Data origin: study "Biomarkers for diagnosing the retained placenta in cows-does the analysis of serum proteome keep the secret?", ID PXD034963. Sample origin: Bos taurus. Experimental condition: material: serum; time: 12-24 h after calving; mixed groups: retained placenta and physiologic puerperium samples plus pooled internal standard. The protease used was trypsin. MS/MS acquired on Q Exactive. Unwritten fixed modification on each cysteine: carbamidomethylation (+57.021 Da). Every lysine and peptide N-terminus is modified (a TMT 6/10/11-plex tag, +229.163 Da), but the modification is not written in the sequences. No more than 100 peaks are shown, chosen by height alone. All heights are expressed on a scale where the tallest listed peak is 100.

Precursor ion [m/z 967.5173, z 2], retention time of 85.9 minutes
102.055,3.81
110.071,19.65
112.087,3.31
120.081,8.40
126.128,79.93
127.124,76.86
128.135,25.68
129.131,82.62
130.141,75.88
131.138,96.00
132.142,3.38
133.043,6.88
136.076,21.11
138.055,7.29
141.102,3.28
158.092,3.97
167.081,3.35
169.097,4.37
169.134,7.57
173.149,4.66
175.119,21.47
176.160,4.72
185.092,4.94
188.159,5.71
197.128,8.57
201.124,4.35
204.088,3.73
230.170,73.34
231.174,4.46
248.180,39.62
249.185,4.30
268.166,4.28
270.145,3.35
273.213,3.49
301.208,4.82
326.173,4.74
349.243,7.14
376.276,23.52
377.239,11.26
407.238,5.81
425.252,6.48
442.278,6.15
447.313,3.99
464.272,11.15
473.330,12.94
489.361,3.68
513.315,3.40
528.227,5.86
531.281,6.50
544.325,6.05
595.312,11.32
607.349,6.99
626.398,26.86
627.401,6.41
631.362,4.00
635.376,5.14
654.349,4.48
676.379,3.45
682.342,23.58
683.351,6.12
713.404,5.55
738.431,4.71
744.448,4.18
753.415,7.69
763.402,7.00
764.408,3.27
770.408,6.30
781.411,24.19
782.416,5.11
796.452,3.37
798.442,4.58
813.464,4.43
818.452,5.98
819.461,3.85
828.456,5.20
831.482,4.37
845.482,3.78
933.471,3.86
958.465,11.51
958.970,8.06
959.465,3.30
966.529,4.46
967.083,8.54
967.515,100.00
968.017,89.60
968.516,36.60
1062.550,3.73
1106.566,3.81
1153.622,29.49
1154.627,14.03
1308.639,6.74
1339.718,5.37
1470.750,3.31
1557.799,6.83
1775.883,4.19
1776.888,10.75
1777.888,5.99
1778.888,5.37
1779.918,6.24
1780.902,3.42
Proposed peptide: FSMSVPVESDIAPVAR
Conf.: very high, 99%
Mass error: +1.0 ppm
Intensity explained: 73%
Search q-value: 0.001
Protein: Alpha-2-macroglobulin (A2M, Q7SIH1)
Neutral mass: 1933.020 Da
Assigned peaks:
| m/z | ion |
|---|---|
| 175.119 | y1 |
| 442.278 | y4 |
| 513.315 | y5 |
| 626.398 | y6 |
| 828.456 | y8 |
| 1153.622 | y11 |
| 1339.718 | y13 |
| 1470.750 | y14 |
| 1557.799 | y15 |
| 377.239 | b1 |
| 464.272 | b2 |
| 595.312 | b3 |
| 682.342 | b4 |
| 781.411 | b5 |
| 1106.566 | b8 |
| 1308.639 | b10 |
| 158.092 | y1-NH3 |
| 425.252 | y4-NH3 |
| 763.402 | b5-H2O |
| 349.243 | a1 |
| 654.349 | a4 |
| 753.415 | a5 |
| 967.515 | p++ |
| 268.166 | internal-APV |
| 326.173 | internal-PVE |
| 528.227 | internal-PVESD |
| 102.055 | immonium E |
| 112.087 | immonium R-NH3 |
| 120.081 | immonium F |
| 230.170 | whole tag |
| 126.128 | tag reporter |
| 127.124 | tag reporter |
| 128.135 | tag reporter |
| 129.131 | tag reporter |
| 130.141 | tag reporter |
| 131.138 | tag reporter |
| 132.142 | tag reporter isotope |
| 231.174 | whole tag isotope |
| 627.401 | y6 isotope |
| 683.351 | b4 isotope |
| 764.408 | b5-H2O isotope |
| 782.416 | b5 isotope |
| 968.017 | p++ isotope |
| 968.516 | p++ 2nd isotope |
| 1154.627 | y11 isotope |